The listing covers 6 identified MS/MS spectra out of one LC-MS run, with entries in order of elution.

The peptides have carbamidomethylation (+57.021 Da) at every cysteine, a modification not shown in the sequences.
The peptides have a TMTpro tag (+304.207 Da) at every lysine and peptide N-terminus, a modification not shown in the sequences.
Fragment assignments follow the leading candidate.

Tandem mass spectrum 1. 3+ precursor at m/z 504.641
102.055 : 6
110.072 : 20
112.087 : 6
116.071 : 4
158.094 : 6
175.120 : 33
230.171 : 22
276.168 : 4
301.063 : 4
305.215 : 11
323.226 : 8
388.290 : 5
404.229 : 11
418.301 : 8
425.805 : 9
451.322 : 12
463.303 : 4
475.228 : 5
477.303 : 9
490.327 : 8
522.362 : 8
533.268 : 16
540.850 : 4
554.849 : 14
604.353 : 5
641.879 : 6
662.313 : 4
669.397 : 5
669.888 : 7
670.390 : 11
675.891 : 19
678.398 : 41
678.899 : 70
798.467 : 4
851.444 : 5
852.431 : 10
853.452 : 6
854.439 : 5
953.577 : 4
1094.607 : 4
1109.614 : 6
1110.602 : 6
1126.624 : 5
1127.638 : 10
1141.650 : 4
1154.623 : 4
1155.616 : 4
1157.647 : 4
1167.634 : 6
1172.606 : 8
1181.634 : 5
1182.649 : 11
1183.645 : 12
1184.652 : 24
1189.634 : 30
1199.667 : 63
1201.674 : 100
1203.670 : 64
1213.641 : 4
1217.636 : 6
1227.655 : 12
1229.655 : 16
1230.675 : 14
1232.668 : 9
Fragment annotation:
175.120 → y1 +R
276.168 → y2 +T
404.229 → y3 +Q
533.268 → y4 +E
662.313 → y5 +E
1094.607 → y6 +K
418.301 → b1 +L
425.805 → b2^2 +K
490.327 → b3^2 +E
554.849 → b4^2 +E
669.397 → b6^2 +QT
158.094 → y1-NH3
102.055 → imm. E
112.087 → imm. R-NH3
305.215 → intact tag
Putative peptide: LKEEQTR (confidence 0.90)
Modified residues: only the fixed ones
Matched intensity: 17%

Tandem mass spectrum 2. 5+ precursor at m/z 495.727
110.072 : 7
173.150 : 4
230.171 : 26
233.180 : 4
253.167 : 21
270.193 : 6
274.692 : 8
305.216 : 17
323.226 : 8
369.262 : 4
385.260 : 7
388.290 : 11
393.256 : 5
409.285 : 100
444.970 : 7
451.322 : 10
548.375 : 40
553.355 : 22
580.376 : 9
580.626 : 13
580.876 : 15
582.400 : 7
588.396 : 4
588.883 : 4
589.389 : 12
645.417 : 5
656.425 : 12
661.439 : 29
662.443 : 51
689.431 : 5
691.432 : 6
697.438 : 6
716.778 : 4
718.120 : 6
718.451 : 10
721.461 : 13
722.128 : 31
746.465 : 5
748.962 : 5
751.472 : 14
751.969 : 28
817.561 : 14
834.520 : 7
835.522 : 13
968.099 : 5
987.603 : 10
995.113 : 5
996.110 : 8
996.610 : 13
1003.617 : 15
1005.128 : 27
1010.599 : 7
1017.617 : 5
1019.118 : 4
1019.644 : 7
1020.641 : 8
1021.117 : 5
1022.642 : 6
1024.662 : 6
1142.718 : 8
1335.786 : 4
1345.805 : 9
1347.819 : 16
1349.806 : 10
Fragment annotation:
451.322 → y1 +K
548.375 → y2 +P
274.692 → y2^2
817.561 → y4 +LR
409.285 → y4^2
1142.718 → y7 +PLD
369.262 → b1^2 +K
444.970 → b3^3 +YK
553.355 → b6^3 +PLD
305.216 → intact tag
Putative peptide: KYKPLDLRPK (confidence 0.99)
Modified residues: only the fixed ones
Matched intensity: 28%

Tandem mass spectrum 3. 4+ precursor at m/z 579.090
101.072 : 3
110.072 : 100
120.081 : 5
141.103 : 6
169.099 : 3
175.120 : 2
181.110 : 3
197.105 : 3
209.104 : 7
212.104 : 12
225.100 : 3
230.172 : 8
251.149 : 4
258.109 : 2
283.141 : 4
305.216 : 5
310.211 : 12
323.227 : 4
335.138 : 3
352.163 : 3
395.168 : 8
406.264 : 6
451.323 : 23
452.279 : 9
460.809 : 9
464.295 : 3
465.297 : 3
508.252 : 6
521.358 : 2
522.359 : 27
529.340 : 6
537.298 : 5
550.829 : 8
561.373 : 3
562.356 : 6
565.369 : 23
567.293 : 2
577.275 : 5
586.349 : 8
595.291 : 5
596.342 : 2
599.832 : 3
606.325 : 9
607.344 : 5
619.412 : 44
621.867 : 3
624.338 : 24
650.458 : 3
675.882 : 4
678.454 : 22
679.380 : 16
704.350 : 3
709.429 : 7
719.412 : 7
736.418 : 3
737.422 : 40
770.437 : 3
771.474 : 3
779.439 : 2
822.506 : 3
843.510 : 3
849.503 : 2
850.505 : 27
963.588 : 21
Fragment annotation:
451.323 → y1 +K
522.359 → y2 +A
619.412 → y3 +P
310.211 → y3^2
843.510 → y5 +SH
607.344 → y9^2
675.882 → y10^2 +H
406.264 → b1 +T
624.338 → b3 +MS
737.422 → b4 +L
850.505 → b5 +I
963.588 → b6 +L
550.829 → b7^2 +H
586.349 → b8^2 +A
621.867 → b9^2 +A
679.380 → b10^2 +D
779.439 → b12^2 +IS
606.325 → b3-H2O
719.412 → b4-H2O
770.437 → b12-H2O^2
596.342 → a3
709.429 → a4
822.506 → a5
141.103 → internal-PA-CO
169.099 → internal-PA
181.110 → internal-HA-CO
197.105 → internal-SH-CO
209.104 → internal-HA
225.100 → internal-SH
251.149 → internal-LH
258.109 → internal-AAD
395.168 → internal-HAAD
110.072 → imm. H
305.216 → intact tag
Putative peptide: TMSLILHAADISHPAK (confidence 0.99)
Modified residues: only the fixed ones
Matched intensity: 73%

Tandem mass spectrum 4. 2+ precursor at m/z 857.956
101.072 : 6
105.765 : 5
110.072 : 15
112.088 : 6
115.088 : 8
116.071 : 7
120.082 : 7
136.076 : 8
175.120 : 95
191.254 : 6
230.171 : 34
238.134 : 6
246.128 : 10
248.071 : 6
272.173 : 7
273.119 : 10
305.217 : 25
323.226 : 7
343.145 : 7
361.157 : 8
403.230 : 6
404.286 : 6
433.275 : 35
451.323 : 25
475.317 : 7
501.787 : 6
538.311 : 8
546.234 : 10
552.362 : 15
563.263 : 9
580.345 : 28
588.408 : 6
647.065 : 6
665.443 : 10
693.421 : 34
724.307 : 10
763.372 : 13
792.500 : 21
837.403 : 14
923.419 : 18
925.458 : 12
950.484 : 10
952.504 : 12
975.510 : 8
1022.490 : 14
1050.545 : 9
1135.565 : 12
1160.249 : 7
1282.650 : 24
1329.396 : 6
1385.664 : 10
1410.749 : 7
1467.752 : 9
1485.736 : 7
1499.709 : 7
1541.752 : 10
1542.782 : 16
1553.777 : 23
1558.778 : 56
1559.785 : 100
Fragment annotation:
175.120 → y1 +R
403.230 → y3 +LD
563.263 → y4 +C
763.372 → y6 +SI
923.419 → y7 +C
1022.490 → y8 +V
1135.565 → y9 +L
1282.650 → y10 +F
433.275 → b1 +Q
580.345 → b2 +F
693.421 → b3 +L
792.500 → b4 +V
273.119 → y2-NH3
546.234 → y4-NH3
665.443 → a3
343.145 → internal-CSI-H2O
361.157 → internal-CSI
101.072 → imm. Q
112.088 → imm. R-NH3
120.082 → imm. F
305.217 → intact tag
Putative peptide: QFLVCSICLDR (confidence 0.99)
Modified residues: only the fixed ones
Matched intensity: 43%

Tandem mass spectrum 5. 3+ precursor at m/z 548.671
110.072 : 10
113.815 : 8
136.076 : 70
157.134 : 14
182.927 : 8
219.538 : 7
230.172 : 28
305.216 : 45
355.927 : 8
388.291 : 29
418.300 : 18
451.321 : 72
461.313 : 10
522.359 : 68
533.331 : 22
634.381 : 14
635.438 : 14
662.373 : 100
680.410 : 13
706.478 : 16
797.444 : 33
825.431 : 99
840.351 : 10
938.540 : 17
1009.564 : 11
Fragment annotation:
451.321 → y1 +K
522.359 → y2 +A
635.438 → y3 +I
706.478 → y4 +A
418.300 → b1 +L
533.331 → b2 +D
662.373 → b3 +E
825.431 → b4 +Y
1009.564 → b6 +IA
634.381 → a3
797.444 → a4
136.076 → imm. Y
305.216 → intact tag
Putative peptide: LDEYIAIAK (confidence 0.99)
Modified residues: only the fixed ones
Matched intensity: 78%

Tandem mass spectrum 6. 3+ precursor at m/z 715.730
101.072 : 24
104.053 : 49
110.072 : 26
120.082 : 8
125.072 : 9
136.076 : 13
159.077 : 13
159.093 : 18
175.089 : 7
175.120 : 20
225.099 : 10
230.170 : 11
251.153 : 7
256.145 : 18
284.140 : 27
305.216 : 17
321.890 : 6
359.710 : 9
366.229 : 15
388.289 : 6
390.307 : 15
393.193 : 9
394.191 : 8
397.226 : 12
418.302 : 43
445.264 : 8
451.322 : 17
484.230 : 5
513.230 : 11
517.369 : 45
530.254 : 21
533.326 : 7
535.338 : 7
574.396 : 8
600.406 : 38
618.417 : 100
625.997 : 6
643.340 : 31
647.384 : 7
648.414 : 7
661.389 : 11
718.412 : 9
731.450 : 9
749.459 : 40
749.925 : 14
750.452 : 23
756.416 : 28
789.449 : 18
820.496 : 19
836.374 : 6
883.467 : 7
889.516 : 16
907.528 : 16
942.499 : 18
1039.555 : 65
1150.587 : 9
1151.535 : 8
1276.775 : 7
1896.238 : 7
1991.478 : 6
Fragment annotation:
175.120 → y1 +R
393.193 → y3 +SM
530.254 → y4 +H
643.340 → y5 +L
756.416 → y6 +L
942.499 → y7 +W
1039.555 → y8 +P
418.302 → b1 +L
517.369 → b2 +V
618.417 → b3 +T
749.459 → b4 +M
820.496 → b5 +A
907.528 → b6 +S
513.230 → y4-NH3
1150.587 → y9-NH3
600.406 → b3-H2O
731.450 → b4-H2O
889.516 → b6-H2O
390.307 → a1
159.077 → internal-AS
225.099 → internal-HS
251.153 → internal-LH
256.145 → internal-PW-CO
284.140 → internal-PW
397.226 → internal-PWL
101.072 → imm. Q
104.053 → imm. M
110.072 → imm. H
159.093 → imm. W
305.216 → intact tag
Putative peptide: LVTMASAQPWLLHSMR (confidence 0.99)
Modified residues: only the fixed ones
Matched intensity: 73%

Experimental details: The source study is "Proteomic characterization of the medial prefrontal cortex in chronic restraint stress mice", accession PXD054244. Sample from Mus musculus. Recorded for this sample: material: medial prefrontal cortex. Cleavage enzyme: trypsin. Data were collected on Orbitrap Fusion Lumos.